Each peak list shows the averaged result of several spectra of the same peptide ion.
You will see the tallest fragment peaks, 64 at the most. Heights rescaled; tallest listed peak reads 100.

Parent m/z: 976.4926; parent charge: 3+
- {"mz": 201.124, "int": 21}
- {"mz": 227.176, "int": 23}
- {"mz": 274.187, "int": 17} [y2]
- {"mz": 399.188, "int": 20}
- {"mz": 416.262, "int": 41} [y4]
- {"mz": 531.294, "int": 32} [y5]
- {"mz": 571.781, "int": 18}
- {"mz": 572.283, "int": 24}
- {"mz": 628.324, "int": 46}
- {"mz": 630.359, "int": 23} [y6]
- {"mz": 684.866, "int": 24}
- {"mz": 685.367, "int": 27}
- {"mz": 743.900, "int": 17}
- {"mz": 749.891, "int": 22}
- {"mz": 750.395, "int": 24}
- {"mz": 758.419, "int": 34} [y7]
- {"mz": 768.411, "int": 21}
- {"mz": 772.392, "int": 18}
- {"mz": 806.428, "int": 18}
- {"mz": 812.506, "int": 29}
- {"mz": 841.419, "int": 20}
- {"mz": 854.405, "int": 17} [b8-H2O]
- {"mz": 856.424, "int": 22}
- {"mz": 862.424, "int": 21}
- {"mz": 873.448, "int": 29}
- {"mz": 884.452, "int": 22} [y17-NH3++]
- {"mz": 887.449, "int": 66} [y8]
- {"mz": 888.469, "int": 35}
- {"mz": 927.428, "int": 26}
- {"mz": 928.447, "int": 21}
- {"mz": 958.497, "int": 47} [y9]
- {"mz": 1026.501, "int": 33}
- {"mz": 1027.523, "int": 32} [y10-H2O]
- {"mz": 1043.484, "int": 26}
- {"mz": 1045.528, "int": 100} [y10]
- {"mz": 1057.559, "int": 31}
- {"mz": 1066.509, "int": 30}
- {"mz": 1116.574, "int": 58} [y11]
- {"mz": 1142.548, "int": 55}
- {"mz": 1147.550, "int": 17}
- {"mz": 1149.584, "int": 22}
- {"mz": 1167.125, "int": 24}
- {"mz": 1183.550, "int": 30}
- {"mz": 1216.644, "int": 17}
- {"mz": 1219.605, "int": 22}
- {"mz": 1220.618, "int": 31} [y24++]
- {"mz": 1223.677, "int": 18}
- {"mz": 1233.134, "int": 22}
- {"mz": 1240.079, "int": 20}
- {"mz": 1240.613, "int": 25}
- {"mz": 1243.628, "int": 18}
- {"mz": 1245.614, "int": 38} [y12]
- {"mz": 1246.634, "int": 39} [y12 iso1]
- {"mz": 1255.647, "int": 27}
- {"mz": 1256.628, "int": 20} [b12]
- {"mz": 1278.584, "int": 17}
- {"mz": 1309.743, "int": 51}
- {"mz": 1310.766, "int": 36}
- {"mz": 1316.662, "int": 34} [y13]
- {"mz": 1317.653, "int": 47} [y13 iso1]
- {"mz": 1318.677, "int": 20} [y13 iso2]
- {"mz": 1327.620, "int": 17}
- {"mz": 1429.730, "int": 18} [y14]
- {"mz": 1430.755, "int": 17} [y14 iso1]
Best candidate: QPVYN(deam)PATGDVLLEIAEASAEQVDAAVR
Est. probability: 99%
Other contenders: none
Molecular formula: C127H203N33O46
Monoisotopic mass: 2926.4560 Da
Share of listed intensity explained: 41%
Bond coverage: 14 of 27
Order not fixed by the main ion series: Q1-Y4, N5-L12, L13-E14, V27-R28

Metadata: The sample comes from Escherichia coli. Fragmentation | HCD.